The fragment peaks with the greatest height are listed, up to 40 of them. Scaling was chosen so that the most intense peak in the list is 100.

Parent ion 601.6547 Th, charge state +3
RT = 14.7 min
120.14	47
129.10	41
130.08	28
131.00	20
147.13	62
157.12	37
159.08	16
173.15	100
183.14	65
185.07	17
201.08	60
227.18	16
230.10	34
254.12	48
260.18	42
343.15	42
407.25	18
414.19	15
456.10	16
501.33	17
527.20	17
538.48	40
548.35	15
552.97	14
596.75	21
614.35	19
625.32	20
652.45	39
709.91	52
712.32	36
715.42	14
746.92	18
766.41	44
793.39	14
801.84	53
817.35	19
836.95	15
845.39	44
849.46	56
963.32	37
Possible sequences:
* LSALDNLLNHSSMFLK (very strong)
PTMs: none
Calculated mass: 1801.9397 Da
Mass error: +1.4 ppm
Matched intensity: 71%
Cleavages seen: 13 of 15
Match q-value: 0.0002
Order not fixed by the main ion series: S12-M13
Labelled peaks: 147.13 = y1, 260.18 = y2, 407.25 = y3, 625.32 = y5, 712.32 = y6, 849.46 = y7, 963.32 = y8, 652.45 = y11²⁺, 709.91 = y12²⁺, 766.41 = y13²⁺, 801.84 = y14²⁺, 845.39 = y15²⁺, 201.08 = b2, 614.35 = b6, 129.10 = y1-H2O, 183.14 = b2-H2O, 254.12 = b3-H2O, 173.15 = a2, 538.48 = y4 or y9²⁺, 793.39 = y14-NH3²⁺ or y14-H2O²⁺, 120.14 = immonium F

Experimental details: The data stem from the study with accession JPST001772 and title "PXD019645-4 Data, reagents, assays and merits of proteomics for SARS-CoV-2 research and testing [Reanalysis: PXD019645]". Proteolysis: trypsin. Mass spectrometer: Orbitrap Fusion Lumos. Low-resolution MS/MS; allow 0.5 m/z on fragment masses.